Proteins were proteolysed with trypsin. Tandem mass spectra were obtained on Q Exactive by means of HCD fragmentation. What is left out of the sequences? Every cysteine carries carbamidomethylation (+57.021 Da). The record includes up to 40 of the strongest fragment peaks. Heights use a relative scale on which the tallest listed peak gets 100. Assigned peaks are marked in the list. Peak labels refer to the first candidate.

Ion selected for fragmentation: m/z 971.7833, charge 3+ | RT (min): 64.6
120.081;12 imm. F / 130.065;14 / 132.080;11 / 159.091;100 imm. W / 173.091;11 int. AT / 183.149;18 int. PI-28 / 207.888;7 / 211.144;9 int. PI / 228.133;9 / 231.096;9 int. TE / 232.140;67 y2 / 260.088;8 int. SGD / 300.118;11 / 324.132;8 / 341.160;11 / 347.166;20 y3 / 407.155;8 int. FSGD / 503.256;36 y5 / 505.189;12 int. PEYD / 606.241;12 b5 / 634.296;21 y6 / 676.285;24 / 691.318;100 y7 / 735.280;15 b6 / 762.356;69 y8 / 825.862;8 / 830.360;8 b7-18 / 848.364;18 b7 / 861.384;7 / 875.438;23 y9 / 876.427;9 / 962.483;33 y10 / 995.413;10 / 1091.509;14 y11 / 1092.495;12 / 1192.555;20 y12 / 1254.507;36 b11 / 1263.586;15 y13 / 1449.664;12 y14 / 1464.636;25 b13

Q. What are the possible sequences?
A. {"TPEYDELFSGDPIWATESLAGMGVDGR": "99%"}

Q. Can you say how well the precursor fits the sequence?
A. Compared with the calculated m/z (971.7798), the error amounts to +3.6 ppm.

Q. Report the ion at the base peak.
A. m/z 159.091 is labelled imm. W, which refers to the immonium ion of tryptophan.